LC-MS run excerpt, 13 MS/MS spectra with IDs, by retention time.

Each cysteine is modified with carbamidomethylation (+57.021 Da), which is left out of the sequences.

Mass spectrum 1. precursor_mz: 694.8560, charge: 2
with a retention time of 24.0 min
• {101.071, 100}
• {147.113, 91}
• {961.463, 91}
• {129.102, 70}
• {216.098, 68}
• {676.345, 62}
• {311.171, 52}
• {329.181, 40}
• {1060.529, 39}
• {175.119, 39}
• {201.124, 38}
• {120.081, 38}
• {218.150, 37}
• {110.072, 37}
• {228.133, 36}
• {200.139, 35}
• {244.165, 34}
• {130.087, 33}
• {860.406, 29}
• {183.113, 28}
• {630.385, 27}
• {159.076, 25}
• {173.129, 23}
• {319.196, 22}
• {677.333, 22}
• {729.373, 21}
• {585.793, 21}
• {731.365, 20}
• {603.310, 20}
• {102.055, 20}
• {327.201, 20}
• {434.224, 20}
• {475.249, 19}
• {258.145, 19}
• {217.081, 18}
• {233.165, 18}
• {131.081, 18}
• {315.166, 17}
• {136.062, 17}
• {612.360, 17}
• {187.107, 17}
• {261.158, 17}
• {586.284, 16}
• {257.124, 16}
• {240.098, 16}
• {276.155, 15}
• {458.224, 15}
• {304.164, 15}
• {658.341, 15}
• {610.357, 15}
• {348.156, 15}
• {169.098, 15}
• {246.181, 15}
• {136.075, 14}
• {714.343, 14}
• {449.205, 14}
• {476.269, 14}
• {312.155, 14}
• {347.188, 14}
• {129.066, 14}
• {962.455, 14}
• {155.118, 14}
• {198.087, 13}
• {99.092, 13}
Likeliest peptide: ISQVTEQQQEAK [near certain]
Identified fragments:
101.071: Q immonium
102.055: E immonium
129.102: y1-H2O
130.087: y1-NH3
147.113: y1
173.129: a2
183.113: b2-H2O
200.139: y2-H2O
201.124: b2
218.150: y2
311.171: b3-H2O
312.155: b3-NH3
315.166: internal SQV
329.181: b3
347.188: y3
458.224: y4-NH3
475.249: y4
585.793: y10-H2O^2
586.284: y5-NH3
603.310: y5
658.341: b6
714.343: y6-NH3
731.365: y6
860.406: y7
961.463: y8
1060.529: y9

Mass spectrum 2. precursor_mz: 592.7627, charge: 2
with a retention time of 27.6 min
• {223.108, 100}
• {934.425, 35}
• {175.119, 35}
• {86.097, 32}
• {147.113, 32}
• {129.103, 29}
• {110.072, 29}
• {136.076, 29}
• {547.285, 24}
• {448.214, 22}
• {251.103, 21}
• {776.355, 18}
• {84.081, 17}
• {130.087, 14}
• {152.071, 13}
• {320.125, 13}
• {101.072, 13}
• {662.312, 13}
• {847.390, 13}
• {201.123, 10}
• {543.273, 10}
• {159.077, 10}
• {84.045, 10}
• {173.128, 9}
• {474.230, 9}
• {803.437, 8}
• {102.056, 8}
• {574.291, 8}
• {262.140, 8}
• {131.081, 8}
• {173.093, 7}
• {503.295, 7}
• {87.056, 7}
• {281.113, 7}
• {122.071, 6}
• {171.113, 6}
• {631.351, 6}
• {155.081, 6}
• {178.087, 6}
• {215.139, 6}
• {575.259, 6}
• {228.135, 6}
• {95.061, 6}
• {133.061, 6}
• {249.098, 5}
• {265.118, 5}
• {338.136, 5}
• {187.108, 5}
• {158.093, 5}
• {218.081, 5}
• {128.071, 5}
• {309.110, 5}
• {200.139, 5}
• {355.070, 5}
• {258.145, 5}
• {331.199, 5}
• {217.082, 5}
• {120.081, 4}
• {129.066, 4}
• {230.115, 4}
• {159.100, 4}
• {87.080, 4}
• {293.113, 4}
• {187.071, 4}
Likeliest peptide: SYSANDVGSER [near certain]
Identified fragments:
84.045: E-H2O immonium
87.056: N immonium
102.056: E immonium
131.081: internal SA-CO
136.076: Y immonium
158.093: y1-NH3
159.077: internal SA
175.119: y1
217.082: internal SE
223.108: a2
251.103: b2
320.125: b3-H2O
338.136: b3
448.214: y4
547.285: y5
662.312: y6
776.355: y7
847.390: y8
934.425: y9

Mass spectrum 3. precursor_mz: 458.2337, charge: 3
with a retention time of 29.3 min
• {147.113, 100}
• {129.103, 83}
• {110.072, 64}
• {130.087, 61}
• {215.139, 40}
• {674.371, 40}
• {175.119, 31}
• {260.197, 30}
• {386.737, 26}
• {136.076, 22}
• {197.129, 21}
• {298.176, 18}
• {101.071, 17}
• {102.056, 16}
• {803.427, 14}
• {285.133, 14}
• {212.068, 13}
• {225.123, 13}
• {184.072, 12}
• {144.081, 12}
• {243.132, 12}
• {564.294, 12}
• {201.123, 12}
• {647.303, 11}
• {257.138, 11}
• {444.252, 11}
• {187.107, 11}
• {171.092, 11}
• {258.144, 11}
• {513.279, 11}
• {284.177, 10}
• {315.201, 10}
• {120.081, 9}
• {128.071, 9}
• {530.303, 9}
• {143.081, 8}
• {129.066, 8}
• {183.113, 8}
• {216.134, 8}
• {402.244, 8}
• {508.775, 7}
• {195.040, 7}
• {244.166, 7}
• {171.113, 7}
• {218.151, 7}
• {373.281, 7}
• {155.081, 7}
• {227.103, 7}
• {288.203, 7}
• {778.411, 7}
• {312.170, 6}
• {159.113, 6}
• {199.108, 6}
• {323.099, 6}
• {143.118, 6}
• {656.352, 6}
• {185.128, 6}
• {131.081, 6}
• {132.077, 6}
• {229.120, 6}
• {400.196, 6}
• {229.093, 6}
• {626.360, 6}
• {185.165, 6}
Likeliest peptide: NNQEDQRDILK [near certain]
Identified fragments:
101.071: Q immonium
102.056: E immonium
129.103: y1-H2O
130.087: y1-NH3
147.113: y1
212.068: b2-NH3
229.093: b2
260.197: y2
373.281: y3
386.737: y6^2
400.196: internal DQR
444.252: y7^2
508.775: y8^2
513.279: internal QRDI
564.294: y9-NH3^2

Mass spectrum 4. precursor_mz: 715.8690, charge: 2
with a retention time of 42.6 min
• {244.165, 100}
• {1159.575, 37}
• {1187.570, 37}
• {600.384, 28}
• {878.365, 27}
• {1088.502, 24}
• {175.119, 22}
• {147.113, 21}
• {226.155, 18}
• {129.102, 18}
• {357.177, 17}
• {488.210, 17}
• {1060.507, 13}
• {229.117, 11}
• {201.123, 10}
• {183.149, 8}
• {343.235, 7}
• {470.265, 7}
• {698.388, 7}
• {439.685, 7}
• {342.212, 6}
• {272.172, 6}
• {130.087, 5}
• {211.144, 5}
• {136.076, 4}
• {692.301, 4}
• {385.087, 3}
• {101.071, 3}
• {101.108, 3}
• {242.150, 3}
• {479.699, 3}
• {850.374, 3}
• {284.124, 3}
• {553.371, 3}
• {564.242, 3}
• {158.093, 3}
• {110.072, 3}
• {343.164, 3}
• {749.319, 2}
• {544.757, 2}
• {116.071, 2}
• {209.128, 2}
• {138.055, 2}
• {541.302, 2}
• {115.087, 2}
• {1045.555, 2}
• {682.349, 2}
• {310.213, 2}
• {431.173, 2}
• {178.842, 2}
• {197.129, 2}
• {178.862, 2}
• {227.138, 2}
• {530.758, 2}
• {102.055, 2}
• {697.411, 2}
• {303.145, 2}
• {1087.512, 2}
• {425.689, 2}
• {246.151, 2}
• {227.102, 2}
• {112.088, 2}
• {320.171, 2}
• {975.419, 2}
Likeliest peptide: YRDEQGEPIVPK [near certain]
Identified fragments:
101.071: Q immonium
101.108: K immonium
102.055: E immonium
112.088: R-NH3 immonium
129.102: y1-H2O
130.087: y1-NH3
136.076: Y immonium
147.113: y1
183.149: internal PI-CO
197.129: internal VP
211.144: internal PI
226.155: y2-H2O
227.102: internal EP
227.138: y2-NH3
244.165: y2
284.124: internal GEP
303.145: b2-NH3
310.213: internal PIV
320.171: b2
343.235: y3
431.173: b7-NH3^2
439.685: b7^2
479.699: b8-NH3^2
488.210: b8^2
544.757: b9^2
553.371: y5
564.242: b4
692.301: b5
749.319: b6
850.374: a7
878.365: b7
975.419: b8
1060.507: a9
1088.502: b9
1159.575: a10
1187.570: b10

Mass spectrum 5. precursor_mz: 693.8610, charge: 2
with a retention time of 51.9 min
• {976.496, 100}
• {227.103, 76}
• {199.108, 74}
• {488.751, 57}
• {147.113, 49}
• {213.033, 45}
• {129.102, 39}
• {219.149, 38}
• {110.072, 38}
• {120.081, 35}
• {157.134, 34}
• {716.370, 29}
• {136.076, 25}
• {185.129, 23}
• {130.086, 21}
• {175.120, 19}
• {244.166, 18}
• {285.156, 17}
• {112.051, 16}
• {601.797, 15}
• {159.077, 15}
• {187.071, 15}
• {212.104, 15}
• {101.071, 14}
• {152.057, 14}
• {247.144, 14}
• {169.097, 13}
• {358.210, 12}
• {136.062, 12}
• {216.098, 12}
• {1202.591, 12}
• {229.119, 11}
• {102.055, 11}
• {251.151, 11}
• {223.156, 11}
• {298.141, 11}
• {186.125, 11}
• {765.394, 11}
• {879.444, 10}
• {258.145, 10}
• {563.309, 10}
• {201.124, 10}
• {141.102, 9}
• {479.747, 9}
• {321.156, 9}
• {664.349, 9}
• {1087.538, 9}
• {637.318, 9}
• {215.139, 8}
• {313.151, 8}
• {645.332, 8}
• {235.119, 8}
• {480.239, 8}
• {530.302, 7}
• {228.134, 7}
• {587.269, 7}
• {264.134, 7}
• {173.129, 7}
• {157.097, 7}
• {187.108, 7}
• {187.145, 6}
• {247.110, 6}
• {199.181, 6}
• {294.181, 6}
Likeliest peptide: IAPEPNTTSSLEK [near certain]
Identified fragments:
102.055: E immonium
129.102: y1-H2O
130.086: y1-NH3
147.113: y1
157.134: a2
185.129: b2
258.145: y2-H2O
298.141: internal APE
313.151: internal PNT
479.747: y9-H2O^2
480.239: y9-NH3^2
488.751: y9^2
563.309: y5
601.797: y11^2
637.318: y12^2
664.349: y6
765.394: y7
879.444: y8
976.496: y9
1202.591: y11

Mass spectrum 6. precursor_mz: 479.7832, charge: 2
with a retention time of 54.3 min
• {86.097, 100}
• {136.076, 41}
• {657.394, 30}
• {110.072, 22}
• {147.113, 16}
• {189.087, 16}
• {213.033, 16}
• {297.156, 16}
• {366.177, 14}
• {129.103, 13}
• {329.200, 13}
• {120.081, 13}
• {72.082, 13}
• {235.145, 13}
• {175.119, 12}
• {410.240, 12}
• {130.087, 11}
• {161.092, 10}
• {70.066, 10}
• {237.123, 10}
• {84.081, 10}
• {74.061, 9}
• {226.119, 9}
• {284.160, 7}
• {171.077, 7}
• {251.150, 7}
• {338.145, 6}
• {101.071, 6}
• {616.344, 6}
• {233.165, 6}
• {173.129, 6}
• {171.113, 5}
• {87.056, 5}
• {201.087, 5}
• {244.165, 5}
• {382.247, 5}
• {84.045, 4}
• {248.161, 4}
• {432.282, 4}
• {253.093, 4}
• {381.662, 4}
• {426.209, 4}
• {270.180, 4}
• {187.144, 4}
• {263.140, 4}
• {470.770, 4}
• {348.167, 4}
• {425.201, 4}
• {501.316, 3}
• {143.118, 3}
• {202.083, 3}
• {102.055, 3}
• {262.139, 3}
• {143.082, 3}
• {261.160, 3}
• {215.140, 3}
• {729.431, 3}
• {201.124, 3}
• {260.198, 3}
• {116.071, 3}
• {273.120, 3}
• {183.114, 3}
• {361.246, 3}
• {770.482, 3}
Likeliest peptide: TSIPQAITK [near certain]
Identified fragments:
70.066: P immonium
74.061: a1
84.045: Q-NH3 immonium
84.081: K-NH3 immonium
86.097: L/I immonium
101.071: Q immonium
129.103: y1-H2O
130.087: y1-NH3
147.113: y1
161.092: a2
171.077: b2-H2O
173.129: internal SI-CO
183.114: internal SI-H2O
187.144: internal IT-CO
189.087: b2
201.124: internal SI
215.140: internal IT
226.119: internal PQ
248.161: y2
284.160: b3-H2O
297.156: internal PQA
329.200: y6^2
361.246: y3
410.240: internal IPQA
432.282: y4
657.394: y6
770.482: y7

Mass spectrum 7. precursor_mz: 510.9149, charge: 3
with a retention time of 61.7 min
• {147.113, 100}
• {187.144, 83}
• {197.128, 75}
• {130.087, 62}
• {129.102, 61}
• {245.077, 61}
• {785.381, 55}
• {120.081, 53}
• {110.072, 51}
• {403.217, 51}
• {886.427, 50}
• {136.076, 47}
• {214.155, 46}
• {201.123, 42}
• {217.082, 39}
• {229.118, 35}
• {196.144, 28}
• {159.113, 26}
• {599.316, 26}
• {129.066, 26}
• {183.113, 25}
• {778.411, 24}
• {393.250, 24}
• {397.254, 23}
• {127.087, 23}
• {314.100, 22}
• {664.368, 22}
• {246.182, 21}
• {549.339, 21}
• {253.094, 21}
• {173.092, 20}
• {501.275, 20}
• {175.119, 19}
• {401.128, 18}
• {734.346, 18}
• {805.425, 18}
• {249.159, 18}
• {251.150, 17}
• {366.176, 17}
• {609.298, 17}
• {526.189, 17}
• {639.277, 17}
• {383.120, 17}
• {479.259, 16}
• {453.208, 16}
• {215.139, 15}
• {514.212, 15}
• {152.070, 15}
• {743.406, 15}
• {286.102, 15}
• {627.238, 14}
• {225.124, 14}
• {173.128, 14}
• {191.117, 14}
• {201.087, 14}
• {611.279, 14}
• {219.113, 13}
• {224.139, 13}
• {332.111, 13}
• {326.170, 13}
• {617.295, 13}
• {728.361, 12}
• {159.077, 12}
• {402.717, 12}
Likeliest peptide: IDESSLTGESDHIK [near certain]
Identified fragments:
110.072: H immonium
129.102: y1-H2O
130.087: y1-NH3
147.113: y1
201.123: a2
229.118: b2
314.100: internal DES-H2O
332.111: internal DES
366.176: internal DHI
397.254: y3
453.208: internal SDHI
514.212: b5-H2O
599.316: y5
728.361: y6
785.381: y7
886.427: y8

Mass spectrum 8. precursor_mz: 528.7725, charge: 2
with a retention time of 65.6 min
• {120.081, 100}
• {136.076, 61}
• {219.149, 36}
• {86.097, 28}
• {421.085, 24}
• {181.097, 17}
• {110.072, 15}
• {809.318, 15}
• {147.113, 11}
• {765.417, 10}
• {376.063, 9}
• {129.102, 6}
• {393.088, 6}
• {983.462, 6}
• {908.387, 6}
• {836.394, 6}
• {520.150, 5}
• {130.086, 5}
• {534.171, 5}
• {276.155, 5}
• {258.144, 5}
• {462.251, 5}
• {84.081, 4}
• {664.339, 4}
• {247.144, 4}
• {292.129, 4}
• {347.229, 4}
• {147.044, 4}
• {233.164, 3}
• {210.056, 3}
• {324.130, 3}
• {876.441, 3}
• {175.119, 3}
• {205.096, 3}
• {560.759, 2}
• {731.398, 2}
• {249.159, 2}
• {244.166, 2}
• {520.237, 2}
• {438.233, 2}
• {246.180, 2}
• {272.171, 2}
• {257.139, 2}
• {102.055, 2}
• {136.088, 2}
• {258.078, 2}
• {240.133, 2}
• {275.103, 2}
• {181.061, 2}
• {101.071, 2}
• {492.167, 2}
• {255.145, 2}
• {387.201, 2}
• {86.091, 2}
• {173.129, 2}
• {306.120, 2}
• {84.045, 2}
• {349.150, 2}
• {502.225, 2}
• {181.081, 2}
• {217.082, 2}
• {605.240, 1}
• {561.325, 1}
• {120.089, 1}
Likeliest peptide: YQGFVDTVK [near certain]
Identified fragments:
84.045: Q-NH3 immonium
84.081: K-NH3 immonium
101.071: Q immonium
120.081: F immonium
129.102: y1-H2O
130.086: y1-NH3
136.076: Y immonium
147.113: y1
205.096: internal GF
217.082: internal DT
219.149: internal FV-CO
246.180: y2
247.144: internal FV
275.103: b2-NH3
292.129: b2
347.229: y3
349.150: b3
438.233: y8-H2O^2
462.251: y4
561.325: y5
765.417: y7
876.441: y8-NH3

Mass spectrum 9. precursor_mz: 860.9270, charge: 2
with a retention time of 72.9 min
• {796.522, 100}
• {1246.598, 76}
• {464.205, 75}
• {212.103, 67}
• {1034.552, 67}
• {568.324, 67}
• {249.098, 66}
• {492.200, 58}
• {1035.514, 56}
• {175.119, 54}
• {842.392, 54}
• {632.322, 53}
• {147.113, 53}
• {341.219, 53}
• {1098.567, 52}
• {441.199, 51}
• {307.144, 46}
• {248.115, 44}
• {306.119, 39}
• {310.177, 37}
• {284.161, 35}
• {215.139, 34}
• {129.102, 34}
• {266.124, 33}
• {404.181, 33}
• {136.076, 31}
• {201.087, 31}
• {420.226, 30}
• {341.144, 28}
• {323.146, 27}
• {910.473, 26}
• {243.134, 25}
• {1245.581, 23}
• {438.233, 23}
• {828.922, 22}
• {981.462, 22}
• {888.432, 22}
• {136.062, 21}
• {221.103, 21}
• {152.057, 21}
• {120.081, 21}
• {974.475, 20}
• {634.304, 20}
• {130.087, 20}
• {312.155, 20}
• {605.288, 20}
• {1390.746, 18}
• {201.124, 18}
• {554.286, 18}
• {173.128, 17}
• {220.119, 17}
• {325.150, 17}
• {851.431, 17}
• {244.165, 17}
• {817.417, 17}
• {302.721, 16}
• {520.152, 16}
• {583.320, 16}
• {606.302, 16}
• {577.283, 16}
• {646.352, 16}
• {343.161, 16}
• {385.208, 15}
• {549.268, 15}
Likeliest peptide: NPEVGHILNDPNVM[+15.9949]R [very likely]
Identified fragments:
175.119: y1
212.103: b2
341.144: b3
568.324: y5-CH4SO
606.302: a6
632.322: y5
634.304: b6
828.922: precursor-CH4SO^2
910.473: y8-CH4SO
974.475: y8

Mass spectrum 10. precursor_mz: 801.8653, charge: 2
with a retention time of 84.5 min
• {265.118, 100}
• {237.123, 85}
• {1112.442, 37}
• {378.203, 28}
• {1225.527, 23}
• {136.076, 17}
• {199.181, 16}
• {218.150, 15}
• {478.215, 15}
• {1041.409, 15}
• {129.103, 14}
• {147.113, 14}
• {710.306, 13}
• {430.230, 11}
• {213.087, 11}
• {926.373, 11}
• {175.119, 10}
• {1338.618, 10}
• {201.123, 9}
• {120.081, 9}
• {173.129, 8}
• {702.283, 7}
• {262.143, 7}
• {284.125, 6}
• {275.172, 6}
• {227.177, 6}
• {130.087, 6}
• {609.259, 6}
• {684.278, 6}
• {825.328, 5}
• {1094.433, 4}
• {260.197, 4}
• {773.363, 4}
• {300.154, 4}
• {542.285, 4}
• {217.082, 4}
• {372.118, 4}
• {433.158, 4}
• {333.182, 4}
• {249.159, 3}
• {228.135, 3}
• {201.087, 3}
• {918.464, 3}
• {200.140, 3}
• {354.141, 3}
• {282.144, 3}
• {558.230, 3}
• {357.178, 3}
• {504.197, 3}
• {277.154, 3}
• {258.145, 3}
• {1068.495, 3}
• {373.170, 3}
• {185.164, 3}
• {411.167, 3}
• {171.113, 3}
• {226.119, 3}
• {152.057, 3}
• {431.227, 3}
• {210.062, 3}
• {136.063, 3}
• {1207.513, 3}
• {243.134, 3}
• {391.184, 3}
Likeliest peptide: TYIIADTDTMSEDK [near certain]
Identified fragments:
129.103: y1-H2O
130.087: y1-NH3
136.076: Y immonium
147.113: y1
199.181: internal II-CO
217.082: internal DT
227.177: internal II
237.123: a2
249.159: internal YI-CO
262.143: y2
265.118: b2
277.154: internal YI
300.154: internal IAD
373.170: y3-H2O
378.203: b3
391.184: y3
433.158: internal DTDT
478.215: y4
609.259: y5
710.306: y6
825.328: y7
926.373: y8
1041.409: y9
1094.433: y10-H2O
1112.442: y10
1207.513: y11-H2O
1225.527: y11
1338.618: y12

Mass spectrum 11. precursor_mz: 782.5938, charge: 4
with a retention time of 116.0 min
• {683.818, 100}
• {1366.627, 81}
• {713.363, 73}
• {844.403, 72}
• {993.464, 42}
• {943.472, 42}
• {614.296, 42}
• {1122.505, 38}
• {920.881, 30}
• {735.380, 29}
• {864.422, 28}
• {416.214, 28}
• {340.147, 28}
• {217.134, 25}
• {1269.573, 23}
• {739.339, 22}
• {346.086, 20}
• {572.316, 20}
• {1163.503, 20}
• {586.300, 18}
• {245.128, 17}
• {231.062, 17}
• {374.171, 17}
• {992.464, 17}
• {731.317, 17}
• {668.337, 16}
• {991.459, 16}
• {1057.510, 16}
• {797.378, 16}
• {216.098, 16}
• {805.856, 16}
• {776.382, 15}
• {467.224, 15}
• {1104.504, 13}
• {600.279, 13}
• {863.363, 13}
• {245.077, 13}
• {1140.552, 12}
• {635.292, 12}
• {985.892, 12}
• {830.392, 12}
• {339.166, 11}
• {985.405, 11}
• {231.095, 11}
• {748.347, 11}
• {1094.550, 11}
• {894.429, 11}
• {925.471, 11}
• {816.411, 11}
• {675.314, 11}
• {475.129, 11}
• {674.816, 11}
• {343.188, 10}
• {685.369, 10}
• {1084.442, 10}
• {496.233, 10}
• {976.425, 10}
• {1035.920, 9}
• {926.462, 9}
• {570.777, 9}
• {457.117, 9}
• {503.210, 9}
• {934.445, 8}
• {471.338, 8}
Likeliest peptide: LSEHFVMVNTEDDDEPFEEEYRPDGK [near certain]
Identified fragments:
216.098: internal NT
217.134: internal PF-CO
231.062: internal DD
245.077: internal ED
245.128: internal PF
346.086: internal DDD
374.171: internal EPF
416.214: y4
467.224: b4
475.129: internal EDDD
503.210: internal EPFE
570.777: b10-H2O^2
572.316: y5
586.300: a5
614.296: b5
635.292: y10^2
674.816: y11-H2O^2
675.314: y11-H2O^2 13C
683.818: y11^2
685.369: a6
713.363: b6
735.380: y6
739.339: y12-H2O^2
748.347: y12^2
805.856: y13^2
816.411: a7
844.403: b7
863.363: y14^2
864.422: y7
920.881: y15^2
925.471: b8-H2O
943.472: b8
976.425: y24^3
985.405: y16^2
993.464: y8
1035.920: y17^2
1057.510: b9
1084.442: y18-NH3^2
1104.504: y9-H2O
1122.505: y9
1140.552: b10-H2O
1269.573: y10
1366.627: y11

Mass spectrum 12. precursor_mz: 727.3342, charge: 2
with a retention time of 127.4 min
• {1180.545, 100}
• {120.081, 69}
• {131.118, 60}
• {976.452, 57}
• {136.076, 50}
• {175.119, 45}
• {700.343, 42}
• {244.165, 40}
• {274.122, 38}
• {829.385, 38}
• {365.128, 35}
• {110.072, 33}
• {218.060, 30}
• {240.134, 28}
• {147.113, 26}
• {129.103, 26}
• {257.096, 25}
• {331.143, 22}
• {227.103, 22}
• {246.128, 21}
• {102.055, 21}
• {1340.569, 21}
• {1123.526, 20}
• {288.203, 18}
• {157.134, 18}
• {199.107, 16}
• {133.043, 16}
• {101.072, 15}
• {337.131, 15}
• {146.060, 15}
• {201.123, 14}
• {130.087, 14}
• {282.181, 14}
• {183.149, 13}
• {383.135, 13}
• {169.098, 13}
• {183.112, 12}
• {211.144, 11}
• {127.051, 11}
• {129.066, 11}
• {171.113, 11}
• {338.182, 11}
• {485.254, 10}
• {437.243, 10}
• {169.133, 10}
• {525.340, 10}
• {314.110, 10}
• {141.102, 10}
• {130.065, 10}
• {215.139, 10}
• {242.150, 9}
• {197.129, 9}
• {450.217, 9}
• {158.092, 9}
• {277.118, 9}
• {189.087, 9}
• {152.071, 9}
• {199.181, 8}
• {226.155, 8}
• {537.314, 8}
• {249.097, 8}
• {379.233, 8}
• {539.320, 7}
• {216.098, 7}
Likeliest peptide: ICGFFESQFYR [near certain]
Identified fragments:
101.072: Q immonium
102.055: E immonium
120.081: F immonium
133.043: C(cam) immonium
136.076: Y immonium
158.092: y1-NH3
175.119: y1
216.098: internal SQ
218.060: internal CG
246.128: a2
274.122: b2
277.118: internal FE
331.143: b3
338.182: y2
365.128: internal CGF
485.254: y3
700.343: y5
829.385: y6
976.452: y7
1123.526: y8
1180.545: y9
1340.569: y10

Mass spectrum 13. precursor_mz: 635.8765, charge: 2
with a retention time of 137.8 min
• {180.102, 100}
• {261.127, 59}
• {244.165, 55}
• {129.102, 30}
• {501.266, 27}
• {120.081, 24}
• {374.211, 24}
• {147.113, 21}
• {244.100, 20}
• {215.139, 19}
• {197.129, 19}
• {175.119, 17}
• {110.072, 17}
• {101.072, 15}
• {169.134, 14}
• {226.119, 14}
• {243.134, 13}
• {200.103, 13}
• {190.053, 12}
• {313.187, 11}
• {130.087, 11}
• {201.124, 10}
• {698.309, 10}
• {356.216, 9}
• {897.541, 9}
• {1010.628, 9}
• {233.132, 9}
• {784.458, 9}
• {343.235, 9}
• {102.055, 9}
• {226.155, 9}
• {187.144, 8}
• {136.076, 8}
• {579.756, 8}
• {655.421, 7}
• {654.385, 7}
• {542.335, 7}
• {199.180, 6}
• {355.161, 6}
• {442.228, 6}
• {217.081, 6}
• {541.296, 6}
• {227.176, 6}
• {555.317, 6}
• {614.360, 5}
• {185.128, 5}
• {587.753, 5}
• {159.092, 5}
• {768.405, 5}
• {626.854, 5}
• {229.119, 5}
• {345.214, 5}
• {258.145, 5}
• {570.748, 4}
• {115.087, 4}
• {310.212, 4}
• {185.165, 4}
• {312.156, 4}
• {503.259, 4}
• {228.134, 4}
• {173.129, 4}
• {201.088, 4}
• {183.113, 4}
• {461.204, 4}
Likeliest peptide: LM[+15.9949]LLEIAQVPK [near certain]
Identified fragments:
101.072: Q immonium
102.055: E immonium
129.102: y1-H2O
130.087: y1-NH3
147.113: y1
197.129: b2-CH4SO
226.155: y2-H2O
233.132: a2
244.165: y2
261.127: b2
310.212: b3-CH4SO
313.187: internal IAQ
343.235: y3
356.216: internal LLE
374.211: b3
442.228: internal EIAQ
542.335: y5
655.421: y6
784.458: y7
897.541: y8
1010.628: y9

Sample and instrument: Organisms in this study: Caenorhabditis elegans and Homo sapiens. Peptides were generated by digestion with trypsin. MS instrument: Q Exactive HF | fragmentation: HCD.